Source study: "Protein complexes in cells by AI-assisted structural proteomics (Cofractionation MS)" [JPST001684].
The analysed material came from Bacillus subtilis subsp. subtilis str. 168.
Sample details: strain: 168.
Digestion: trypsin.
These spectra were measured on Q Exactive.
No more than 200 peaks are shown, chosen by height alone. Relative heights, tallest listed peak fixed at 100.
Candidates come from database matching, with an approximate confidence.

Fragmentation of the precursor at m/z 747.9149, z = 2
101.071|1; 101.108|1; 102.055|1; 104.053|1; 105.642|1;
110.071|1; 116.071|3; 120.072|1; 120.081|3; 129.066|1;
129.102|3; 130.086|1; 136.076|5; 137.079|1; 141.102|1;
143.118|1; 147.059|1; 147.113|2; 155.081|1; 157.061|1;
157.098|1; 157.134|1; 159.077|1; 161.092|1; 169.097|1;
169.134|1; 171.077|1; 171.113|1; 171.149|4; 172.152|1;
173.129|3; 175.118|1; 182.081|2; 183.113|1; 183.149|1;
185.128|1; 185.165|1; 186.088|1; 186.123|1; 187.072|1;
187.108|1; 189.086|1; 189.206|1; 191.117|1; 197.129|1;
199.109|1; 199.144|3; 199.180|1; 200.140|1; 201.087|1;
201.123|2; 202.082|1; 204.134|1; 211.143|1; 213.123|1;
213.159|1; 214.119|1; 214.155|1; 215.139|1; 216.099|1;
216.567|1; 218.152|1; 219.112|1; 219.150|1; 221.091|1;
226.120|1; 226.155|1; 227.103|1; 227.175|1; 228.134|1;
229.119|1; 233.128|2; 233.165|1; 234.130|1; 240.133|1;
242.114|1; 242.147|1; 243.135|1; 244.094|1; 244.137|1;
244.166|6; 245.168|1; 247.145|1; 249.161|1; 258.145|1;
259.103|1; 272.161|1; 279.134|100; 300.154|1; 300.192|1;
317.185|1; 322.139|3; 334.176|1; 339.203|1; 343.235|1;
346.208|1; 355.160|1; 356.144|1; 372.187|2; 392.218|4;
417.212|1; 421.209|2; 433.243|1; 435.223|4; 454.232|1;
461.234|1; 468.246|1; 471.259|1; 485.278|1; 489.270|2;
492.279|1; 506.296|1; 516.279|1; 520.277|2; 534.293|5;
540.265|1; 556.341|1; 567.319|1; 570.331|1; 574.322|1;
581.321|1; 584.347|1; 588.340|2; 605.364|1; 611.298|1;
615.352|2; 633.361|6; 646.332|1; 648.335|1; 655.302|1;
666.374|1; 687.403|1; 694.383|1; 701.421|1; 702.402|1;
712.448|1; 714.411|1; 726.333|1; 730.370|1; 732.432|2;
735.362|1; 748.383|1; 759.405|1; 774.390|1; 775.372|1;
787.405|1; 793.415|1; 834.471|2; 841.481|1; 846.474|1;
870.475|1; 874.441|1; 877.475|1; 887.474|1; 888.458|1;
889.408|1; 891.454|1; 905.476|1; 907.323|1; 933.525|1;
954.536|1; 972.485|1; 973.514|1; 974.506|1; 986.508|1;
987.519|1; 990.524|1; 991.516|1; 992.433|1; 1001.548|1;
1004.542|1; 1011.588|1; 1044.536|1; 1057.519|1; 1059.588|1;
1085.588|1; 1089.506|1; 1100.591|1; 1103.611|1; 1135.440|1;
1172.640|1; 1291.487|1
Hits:
1. VVTGYLVNSGLLPY (firm)
Mods: none | Chemical formula: C71H111N15O20 | Monoisotopic mass: 1493.8130 Da | Explained intensity: 62% | Bond coverage: 10 of 13 | From protein: Aconitate hydratase A (citB, P09339) | Protein's organism: Bacillus subtilis | Measured neutral mass: 1493.815 Da | Peptide ends: one end was not made by the enzyme | Residues the ladder does not order: G4-Y5, S9-G10
Peak identities: 182.081 y1 | 279.134 y2 | 392.218 y3 | 199.144 b2 | 300.192 b3 | 520.277 b5 | 633.361 b6 | 732.432 b7 | 846.474 b8 | 990.524 b10 | 1103.611 b11 | 339.203 b4-H2O | 615.352 b6-H2O | 171.149 a2 | 492.279 a5 | 605.364 a6 | 143.118 int. GL-CO | 159.077 int. TG | 171.113 int. GL | 173.129 int. VT-CO | 183.113 int. VT-H2O | 183.149 int. LP-CO | 185.165 int. LV-CO | 186.123 int. VN-CO | 199.180 int. LL-CO | 201.123 int. VT | 202.082 int. NS | 211.143 int. LP | 213.159 int. LV | 214.119 int. VN | 221.091 int. GY | 227.175 int. LL | 240.133 int. VTG-H2O | 258.145 int. VTG | 259.103 int. NSG | 322.139 int. TGY | 334.176 int. GYL | 372.187 int. NSGL | 421.209 int. VTGY | 433.243 int. GYLV | 435.223 int. TGYL | 136.076 imm. Y | 137.079 imm. Y 13C | 172.152 a2 13C